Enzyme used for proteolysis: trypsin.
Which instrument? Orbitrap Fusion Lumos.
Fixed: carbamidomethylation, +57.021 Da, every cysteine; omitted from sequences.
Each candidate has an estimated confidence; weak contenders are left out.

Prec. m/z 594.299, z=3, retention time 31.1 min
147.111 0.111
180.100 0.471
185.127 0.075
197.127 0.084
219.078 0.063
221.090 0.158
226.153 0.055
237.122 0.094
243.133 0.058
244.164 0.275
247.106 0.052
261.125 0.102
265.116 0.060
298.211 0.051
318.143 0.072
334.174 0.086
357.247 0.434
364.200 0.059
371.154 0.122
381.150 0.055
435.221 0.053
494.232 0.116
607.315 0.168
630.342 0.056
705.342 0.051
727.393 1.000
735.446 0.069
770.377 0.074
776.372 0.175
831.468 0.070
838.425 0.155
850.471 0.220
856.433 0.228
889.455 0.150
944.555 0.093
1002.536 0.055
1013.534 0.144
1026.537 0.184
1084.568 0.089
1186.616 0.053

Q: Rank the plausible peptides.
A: IM(ox)ATYTAYN(deam)GHAILPK (firm)

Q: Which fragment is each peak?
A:
y1	147.11
y2	244.16
y3	357.25
y7	735.45
y8	850.47
y9	1013.53
y10	1084.57
b2	261.13
y2-H2O	226.15
b2-CH4SO	197.13
internal AIL	298.21
internal N(deam)GHA	381.15